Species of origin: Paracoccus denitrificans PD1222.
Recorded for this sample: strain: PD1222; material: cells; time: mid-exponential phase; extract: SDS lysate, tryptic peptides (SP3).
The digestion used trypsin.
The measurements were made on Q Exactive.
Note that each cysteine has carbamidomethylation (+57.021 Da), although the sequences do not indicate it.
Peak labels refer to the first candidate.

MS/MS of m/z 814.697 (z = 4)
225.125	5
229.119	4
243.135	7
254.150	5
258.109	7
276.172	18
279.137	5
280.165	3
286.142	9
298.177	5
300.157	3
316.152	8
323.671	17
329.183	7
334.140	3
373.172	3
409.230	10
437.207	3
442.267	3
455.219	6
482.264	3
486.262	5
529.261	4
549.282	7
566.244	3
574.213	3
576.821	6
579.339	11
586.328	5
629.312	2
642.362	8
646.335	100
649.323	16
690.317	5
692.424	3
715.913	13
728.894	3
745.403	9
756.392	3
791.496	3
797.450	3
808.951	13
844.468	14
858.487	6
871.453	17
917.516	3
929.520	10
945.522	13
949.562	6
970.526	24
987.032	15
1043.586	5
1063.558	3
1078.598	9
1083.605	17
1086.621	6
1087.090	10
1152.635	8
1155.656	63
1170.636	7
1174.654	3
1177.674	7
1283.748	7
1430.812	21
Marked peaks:
549.282,y4
646.335,y5
323.671,y5++
745.403,y6
858.487,y7
945.522,y8
1155.656,y10
1283.748,y11
1430.812,y12
715.913,y12++
808.951,y14++
844.468,y15++
929.520,y17++
1043.586,y19++
1087.090,y20++
329.183,b3
442.267,b4
871.453,b8
970.526,b9
1083.605,b10
1170.636,b11
642.362,b12++
629.312,y5-NH3
1152.635,b11-H2O
576.821,b11-H2O++
229.119,int(EV)
258.109,int(AGE)
276.172,int(FK)
280.165,int(PLS-H2O)
286.142,int(IDG)
298.177,int(PLS)
316.152,int(SID)
334.140,int(GEF)
373.172,int(SIDG)
First choice: TLNLKGDEVISIDGLAGEFKPLSLVPCTIR
Confidence in the match: 99%
Modified residues: only the fixed ones
Share of listed intensity explained: 74%
Bonds covered: 18 of 29
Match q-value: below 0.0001
Residues whose order the peaks leave open: T1-N3, K5-E8, G14-L15, G17-E18, P21-L22, C27-R30
Likely co-fragmented peptide: EIETEIDALPGVVESAVIGLPHR [z=3] - b2 243.135, y3 409.230, y5 579.339, y6 692.424, y9 949.562, y10 1078.598, y11 1177.674